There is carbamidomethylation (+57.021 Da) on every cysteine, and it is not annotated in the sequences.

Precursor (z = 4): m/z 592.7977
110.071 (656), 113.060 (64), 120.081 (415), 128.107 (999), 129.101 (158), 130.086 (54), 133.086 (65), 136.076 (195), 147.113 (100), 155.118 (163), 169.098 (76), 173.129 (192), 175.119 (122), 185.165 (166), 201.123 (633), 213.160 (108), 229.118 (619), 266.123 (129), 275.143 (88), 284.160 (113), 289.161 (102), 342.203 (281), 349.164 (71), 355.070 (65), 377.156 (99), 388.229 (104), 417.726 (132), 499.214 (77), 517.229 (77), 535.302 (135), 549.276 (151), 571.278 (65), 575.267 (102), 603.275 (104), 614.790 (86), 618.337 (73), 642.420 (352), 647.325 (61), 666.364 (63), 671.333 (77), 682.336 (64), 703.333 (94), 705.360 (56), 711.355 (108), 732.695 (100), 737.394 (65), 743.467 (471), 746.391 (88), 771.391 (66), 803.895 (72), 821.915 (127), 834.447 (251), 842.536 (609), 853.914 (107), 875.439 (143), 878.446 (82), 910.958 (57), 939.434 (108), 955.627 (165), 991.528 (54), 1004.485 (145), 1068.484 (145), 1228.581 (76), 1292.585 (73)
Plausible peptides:
1) (+42.01)-LQGAHLTSILSHEEQM(+15.99)FVNR	high
Modified residues: acetylation on the N-terminus and oxidation on M16
Elemental formula: C102H162N30O33S
Calculated monoisotopic mass: 2367.1641 Da
Explained intensity: 43%
Bonds covered: 13 of 19
Protein match: Versican core protein (VCAN, P13611)
Observed mass: 2367.162 Da
Order not fixed by the main ion series: L1-Q2, G3-H5, T7-I9, E14-Q15
Annotated peaks: 128.107 is a1, 110.071 is Imm-H, 120.081 is Imm-F, 549.276 is b5, 1004.485 is y8-CH4SO, 1068.484 is y8, 875.439 is y7-CH4SO, 535.302 is y4, 266.123 is int. GAH, 821.915 is y14-CH4SO 2+, 175.119 is y1, 284.160 is b2, 939.434 is y7, 853.914 is y14 2+, 388.229 is y3, 603.275 is y9 2+, 289.161 is y2, 703.333 is y11 2+, 746.391 is b7-NH3, 275.143 is b5 2+, 671.333 is y11-CH4SO 2+, 1228.581 is y10-CH4SO, 618.337 is y5-CH4SO, 1292.585 is y10, 771.391 is b14-NH3 2+, 571.278 is y9-CH4SO 2+, 682.336 is y5

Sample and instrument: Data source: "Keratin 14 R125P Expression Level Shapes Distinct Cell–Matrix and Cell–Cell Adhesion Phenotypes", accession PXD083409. The sample was taken from Homo sapiens. Sample details: material: integrin adhesion complexes from keratinocytes; time: 72 h culture; extract: DTBP-crosslinked integrin adhesion complex isolation, in-gel trypsin digestion. Proteins were cut into peptides with trypsin. The spectra were recorded on Q Exactive HF.